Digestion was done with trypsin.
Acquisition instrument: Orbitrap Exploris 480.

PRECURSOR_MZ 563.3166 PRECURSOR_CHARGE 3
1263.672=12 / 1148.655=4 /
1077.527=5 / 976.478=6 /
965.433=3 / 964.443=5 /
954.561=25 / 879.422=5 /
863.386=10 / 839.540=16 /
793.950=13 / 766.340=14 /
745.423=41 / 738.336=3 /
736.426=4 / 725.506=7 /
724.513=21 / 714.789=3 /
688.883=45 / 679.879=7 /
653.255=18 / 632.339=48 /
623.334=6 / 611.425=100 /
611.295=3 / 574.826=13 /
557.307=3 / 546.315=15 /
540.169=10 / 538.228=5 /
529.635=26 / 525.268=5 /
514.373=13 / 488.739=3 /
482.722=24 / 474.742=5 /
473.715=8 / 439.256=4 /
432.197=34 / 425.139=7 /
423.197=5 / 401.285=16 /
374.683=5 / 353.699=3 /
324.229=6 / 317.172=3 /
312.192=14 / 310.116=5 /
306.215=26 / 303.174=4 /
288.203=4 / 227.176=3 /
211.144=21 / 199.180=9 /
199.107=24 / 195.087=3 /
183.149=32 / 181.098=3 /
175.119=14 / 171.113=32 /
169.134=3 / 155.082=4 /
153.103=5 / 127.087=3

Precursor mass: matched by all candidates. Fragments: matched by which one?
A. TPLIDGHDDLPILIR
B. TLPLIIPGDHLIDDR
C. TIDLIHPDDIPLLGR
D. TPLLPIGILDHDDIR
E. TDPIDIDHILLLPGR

(A)
b and y ions matched to peaks: 22 for A, 6 for B, 2 for C, 9 for D and 3 for E.

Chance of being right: 0.99
Fragment ions:
a2	171.113
y1	175.119
b2-H2O	181.098
internal PL-CO	183.149
internal GH	195.087
b2	199.107
internal LI-CO	199.180
internal PL	211.144
internal LI	227.176
y2	288.203
y5^2	306.215
internal DGH	310.116
b3	312.192
internal PLI	324.229
y3	401.285
internal IDGH	423.197
internal DGHD	425.139
internal PLID	439.256
b9-H2O^2	473.715
b9^2	482.722
y4	514.373
y14^3	529.635
y9^2	546.315
y10^2	574.826
y5	611.425
y11-H2O^2	623.334
y11^2	632.339
y12-H2O^2	679.879
y12^2	688.883
y6	724.513
y13^2	745.423
y14^2	793.950
y7	839.540
y8	954.561
b9	964.443
b10	1077.527
y10	1148.655
y11	1263.672